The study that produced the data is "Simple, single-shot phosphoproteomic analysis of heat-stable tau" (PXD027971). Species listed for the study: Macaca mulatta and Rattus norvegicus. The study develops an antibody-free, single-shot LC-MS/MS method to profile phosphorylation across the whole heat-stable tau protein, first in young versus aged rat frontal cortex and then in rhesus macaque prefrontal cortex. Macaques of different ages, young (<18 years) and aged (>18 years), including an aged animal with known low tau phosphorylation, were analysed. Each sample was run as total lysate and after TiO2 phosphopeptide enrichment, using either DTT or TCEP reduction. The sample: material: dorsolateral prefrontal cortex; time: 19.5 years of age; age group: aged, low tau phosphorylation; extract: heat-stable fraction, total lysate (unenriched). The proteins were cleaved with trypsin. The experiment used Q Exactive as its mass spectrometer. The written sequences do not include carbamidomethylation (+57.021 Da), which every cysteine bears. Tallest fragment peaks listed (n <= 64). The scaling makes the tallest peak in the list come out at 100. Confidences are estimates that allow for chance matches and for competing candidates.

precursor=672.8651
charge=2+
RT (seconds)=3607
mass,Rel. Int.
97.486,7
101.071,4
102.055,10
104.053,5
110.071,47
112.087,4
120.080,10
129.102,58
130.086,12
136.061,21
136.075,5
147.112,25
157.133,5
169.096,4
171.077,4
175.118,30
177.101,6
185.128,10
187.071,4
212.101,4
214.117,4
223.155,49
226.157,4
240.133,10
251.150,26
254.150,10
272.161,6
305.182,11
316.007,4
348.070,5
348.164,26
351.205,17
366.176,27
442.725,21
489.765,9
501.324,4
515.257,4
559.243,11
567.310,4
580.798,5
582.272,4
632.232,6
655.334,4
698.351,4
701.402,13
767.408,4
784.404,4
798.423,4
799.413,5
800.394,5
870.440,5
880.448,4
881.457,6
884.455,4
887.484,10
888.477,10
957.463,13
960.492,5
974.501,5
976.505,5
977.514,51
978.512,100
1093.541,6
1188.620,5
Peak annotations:
mz,ion
175.12,y1
501.32,y4
701.40,y6
351.21,y6++
974.50,y9
580.80,y11++
185.13,b2
272.16,b3
798.42,y7-H2O
870.44,y8-NH3
957.46,y9-NH3
254.15,b3-H2O
157.13,a2
102.06,imm(E)
112.09,imm(R-NH3)
Peptide matches:
  LASVSADAEVARR | secure, 99%
Monoisotopic mass: 1343.7157 Da; Precursor mass error: -0.1 ppm; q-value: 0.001